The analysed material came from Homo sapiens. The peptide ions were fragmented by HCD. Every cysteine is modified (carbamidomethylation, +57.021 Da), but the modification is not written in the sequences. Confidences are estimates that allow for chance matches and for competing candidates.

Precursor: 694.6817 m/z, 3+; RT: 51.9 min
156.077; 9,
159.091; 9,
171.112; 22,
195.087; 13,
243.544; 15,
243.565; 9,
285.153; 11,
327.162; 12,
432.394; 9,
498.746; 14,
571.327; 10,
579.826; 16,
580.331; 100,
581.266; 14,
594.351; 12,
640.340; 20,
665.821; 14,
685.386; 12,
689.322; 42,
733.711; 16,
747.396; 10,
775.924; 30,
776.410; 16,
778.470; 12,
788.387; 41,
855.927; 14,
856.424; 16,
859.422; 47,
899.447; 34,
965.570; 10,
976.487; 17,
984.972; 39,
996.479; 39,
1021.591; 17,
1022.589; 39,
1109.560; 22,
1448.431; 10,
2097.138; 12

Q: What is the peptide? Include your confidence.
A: IGNSCGTIGLIHAVANNQDK 99%

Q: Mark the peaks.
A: 171.112: b2, 285.153: b3, 498.746: y9(2+), 640.340: y12(2+), 689.322: y6, 747.396: y14(2+), 775.924: y15(2+), 788.387: y7, 855.927: y16(2+), 856.424: y16(2+) M+1, 859.422: y8, 899.447: y17(2+), 984.972: y19(2+), 996.479: y9, 1109.560: y10

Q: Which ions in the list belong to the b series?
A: b2 and b3.

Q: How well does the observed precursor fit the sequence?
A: -4.4 ppm, based on a calculated m/z of 694.6847.

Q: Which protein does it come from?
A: Ubiquitin carboxyl-terminal hydrolase isozyme L1 (UCHL1, P09936), residues 86 to 105.